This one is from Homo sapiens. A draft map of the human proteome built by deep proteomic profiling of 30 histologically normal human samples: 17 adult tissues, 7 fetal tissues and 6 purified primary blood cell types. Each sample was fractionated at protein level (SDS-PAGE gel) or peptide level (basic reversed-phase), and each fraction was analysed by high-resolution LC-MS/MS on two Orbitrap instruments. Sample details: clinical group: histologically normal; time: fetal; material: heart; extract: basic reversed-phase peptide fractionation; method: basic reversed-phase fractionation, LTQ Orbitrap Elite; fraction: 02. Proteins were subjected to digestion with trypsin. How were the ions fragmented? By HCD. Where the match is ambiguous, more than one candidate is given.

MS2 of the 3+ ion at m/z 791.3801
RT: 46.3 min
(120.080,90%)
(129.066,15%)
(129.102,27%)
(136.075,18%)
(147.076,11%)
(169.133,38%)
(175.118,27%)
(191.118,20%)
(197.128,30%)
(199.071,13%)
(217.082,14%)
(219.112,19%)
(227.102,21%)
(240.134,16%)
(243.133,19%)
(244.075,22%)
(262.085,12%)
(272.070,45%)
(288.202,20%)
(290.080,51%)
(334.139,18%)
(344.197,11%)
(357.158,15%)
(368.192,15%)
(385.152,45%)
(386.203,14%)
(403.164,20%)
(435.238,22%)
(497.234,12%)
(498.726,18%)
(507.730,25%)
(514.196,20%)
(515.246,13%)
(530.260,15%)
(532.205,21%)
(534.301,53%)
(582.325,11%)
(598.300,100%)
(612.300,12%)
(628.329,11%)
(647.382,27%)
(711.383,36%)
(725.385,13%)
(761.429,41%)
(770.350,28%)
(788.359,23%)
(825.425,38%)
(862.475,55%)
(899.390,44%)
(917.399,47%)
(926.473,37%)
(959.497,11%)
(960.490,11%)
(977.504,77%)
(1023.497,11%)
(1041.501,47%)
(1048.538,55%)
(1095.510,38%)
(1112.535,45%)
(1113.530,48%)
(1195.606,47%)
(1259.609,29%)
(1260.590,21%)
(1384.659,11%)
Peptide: EC(cam)LEKQEPVFADTNIYM(ox)LR (confident)
Modifications: carbamidomethylation on C2 and oxidation on M17; Chemical formula: C103H162N26O34S2; Calculated mass: 2371.1188 Da; Error: -0.1 ppm; Precursor neutral mass: 2371.118 Da; Order taken from the database: E1-C2, K5-Q6
Fragment annotation: 175.12 = y1, 288.20 = y2, 435.24 = y3, 598.30 = y4, 711.38 = y5, 825.43 = y6, 926.47 = y7, 1041.50 = y8, 1112.54 = y9, 1259.61 = y10, 290.08 = b2, 403.16 = b3, 532.21 = b4, 788.36 = b6, 917.40 = b7, 507.73 = b8(2+), 1113.53 = b9, 1260.59 = b10, 534.30 = y4-CH4SO, 647.38 = y5-CH4SO, 761.43 = y6-CH4SO, 862.48 = y7-CH4SO, 977.50 = y8-CH4SO, 1023.50 = y8-H2O, 1048.54 = y9-CH4SO, 1195.61 = y10-CH4SO, 272.07 = b2-H2O, 385.15 = b3-H2O, 514.20 = b4-H2O, 770.35 = b6-H2O, 899.39 = b7-H2O, 498.73 = b8-H2O(2+), 1095.51 = b9-H2O, 262.09 = a2, 169.13 = internal PV-CO, 191.12 = internal FA-CO, 197.13 = internal PV, 199.07 = internal DT-H2O, 217.08 = internal DT, 219.11 = internal FA, 227.10 = internal EP, 243.13 = internal LE, 334.14 = internal FAD, 344.20 = internal PVF, 368.19 = internal EKQ-H2O, 386.20 = internal EKQ, 515.25 = internal EKQE, 530.26 = internal PVFAD, 120.08 = F immonium, 136.08 = Y immonium